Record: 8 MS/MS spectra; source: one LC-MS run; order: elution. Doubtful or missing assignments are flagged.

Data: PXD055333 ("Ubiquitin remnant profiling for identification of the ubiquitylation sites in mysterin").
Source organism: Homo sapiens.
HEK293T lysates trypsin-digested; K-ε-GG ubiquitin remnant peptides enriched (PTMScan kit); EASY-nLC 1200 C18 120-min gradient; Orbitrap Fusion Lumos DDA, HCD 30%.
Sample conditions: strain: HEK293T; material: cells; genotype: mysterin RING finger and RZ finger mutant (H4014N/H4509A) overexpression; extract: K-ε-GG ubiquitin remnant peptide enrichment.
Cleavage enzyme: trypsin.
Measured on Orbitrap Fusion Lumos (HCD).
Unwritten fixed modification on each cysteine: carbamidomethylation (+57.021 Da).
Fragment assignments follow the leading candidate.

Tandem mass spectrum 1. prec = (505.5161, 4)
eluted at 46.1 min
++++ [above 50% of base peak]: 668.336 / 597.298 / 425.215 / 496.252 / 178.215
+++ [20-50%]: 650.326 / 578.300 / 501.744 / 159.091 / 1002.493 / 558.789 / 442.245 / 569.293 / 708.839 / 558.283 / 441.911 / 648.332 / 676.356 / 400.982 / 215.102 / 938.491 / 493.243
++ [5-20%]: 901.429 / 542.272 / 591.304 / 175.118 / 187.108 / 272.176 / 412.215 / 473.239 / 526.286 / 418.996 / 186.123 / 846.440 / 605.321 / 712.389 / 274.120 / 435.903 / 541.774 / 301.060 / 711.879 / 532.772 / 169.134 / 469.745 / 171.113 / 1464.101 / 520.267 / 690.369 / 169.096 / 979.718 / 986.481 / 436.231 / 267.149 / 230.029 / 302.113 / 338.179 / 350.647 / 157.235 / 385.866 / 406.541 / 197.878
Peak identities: 175.118 -> y1; 338.179 -> y2; 425.215 -> y3; 496.252 -> y4; 597.298 -> y5; 668.336 -> y6; 171.113 -> b2; 578.300 -> b10²⁺; 385.866 -> b10³⁺; 676.356 -> b12²⁺; 711.879 -> b13²⁺; 650.326 -> y6-H2O; 846.440 -> y8-H2O; 605.321 -> y11-NH3²⁺; 569.293 -> b10-H2O²⁺
Peptide call: GIGK[+114.0429]DHAKFSPVATASYR, 55% / GIGKDHAK[+114.0429]FSPVATASYR, 35%
Positional isomers that this scan does not fully resolve.
Protein's organism: Homo sapiens

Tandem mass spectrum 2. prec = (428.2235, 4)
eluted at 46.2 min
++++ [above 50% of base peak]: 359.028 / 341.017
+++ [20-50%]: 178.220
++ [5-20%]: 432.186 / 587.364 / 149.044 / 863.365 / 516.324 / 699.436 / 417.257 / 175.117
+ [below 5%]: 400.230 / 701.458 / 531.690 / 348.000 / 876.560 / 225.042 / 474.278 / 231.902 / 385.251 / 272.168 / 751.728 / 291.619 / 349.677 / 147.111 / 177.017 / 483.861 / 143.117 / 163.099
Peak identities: 175.117 -> y1; 417.257 -> y2; 516.324 -> y3; 587.364 -> y4; 863.365 -> b8; 432.186 -> b8²⁺; 400.230 -> y2-NH3
Peptide call: HVHADSTDFLAVK[+114.0429]R, 90%
Modifications: a diglycine remnant of ubiquitin on K13
Formula: C74H116N24O23
Protein's organism: Homo sapiens

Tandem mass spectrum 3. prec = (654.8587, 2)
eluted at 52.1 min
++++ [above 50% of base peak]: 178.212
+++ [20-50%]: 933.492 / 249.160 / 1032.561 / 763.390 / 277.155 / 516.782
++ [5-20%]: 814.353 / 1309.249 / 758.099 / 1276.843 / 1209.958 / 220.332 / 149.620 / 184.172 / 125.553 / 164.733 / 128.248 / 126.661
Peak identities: 763.390 -> y5; 933.492 -> y7; 1032.561 -> y8; 516.782 -> y8²⁺; 277.155 -> b2; 249.160 -> a2
Peptide call: IYVGLSK[+114.0429]MQR, 90%
Modifications: a diglycine remnant of ubiquitin on K7
Formula: C57H97N17O16S
Protein's organism: Homo sapiens

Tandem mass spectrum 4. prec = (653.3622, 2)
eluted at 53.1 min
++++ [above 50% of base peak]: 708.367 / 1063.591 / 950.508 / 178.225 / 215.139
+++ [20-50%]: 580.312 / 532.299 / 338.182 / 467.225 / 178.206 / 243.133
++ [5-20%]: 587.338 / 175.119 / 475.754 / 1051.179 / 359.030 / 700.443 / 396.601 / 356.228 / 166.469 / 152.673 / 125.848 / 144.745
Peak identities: 175.119 -> y1; 338.182 -> y2; 467.225 -> y3; 580.312 -> y4; 708.367 -> y5; 950.508 -> y6; 475.754 -> y6²⁺; 1063.591 -> y7; 532.299 -> y7²⁺; 243.133 -> b2; 215.139 -> a2; 356.228 -> internal LK[+114.0429]
Peptide call: EILK[+114.0429]QIEYR, 99%
Modifications: a diglycine remnant of ubiquitin on K4
Formula: C58H96N16O18
Protein's organism: Homo sapiens

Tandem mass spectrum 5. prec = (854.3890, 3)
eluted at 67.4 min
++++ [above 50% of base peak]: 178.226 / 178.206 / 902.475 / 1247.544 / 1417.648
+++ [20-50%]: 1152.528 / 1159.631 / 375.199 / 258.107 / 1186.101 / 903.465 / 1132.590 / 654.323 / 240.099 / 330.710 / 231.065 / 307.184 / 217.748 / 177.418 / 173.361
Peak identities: 375.199 -> y4; 902.475 -> y8; 1247.544 -> y11; 1417.648 -> y13; 1152.528 -> y20²⁺; 258.107 -> b2; 240.099 -> b2-H2O
Peptide call: EQTTVDHFWGLDDDGDLK[+114.0429]GGNK, 60%

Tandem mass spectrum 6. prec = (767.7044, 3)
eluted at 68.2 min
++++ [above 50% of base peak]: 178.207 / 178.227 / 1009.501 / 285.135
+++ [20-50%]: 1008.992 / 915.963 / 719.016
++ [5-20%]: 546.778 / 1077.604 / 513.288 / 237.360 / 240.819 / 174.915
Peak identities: 915.963 -> y14²⁺; 1008.992 -> y15²⁺; 285.135 -> b2; 1009.501 -> y15²⁺ iso1
Peptide call: FHWEQDQIAHMK[+114.0429]NYIAR, 60%

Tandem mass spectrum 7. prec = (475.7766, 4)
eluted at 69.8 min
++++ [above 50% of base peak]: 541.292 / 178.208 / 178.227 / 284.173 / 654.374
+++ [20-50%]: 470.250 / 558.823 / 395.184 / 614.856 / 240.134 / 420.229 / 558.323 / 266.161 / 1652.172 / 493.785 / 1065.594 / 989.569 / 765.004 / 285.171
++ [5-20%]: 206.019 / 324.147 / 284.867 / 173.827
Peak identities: 284.173 -> y2; 470.250 -> y3; 541.292 -> y4; 654.374 -> y5; 493.785 -> b8²⁺; 266.161 -> y2-H2O; 240.134 -> b2-H2O; 558.323 -> b9-H2O²⁺; 614.856 -> b10-H2O²⁺; 324.147 -> internal WH; 395.184 -> internal AWH
Peptide call: EKKPLKFDFLLAWHK, 90%
Modifications: none
Formula: C94H142N22O20
Protein's organism: Homo sapiens

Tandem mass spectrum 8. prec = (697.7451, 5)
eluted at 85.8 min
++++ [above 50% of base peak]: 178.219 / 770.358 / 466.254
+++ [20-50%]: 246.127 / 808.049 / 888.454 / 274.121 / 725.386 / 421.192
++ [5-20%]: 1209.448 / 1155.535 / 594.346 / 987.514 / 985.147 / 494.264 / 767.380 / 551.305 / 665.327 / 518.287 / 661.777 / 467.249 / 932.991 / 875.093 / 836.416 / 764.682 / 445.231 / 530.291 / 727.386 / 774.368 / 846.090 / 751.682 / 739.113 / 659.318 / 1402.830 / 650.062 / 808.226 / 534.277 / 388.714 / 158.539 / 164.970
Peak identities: 466.254 -> y4; 594.346 -> y5; 725.386 -> y6; 888.454 -> y7; 987.514 -> y8; 494.264 -> y8²⁺; 770.358 -> y19³⁺; 808.049 -> y20³⁺; 274.121 -> b2; 421.192 -> b3; 534.277 -> b4; 388.714 -> b5²⁺; 246.127 -> a2; 530.291 -> internal IK[+114.0429]SS
Peptide call: CLFIK[+114.0429]SSLLGSGDWHQYYDIVYMKPHGR, 90%
Modifications: a diglycine remnant of ubiquitin on K5
Formula: C159H234N42O43S2
Protein's organism: Homo sapiens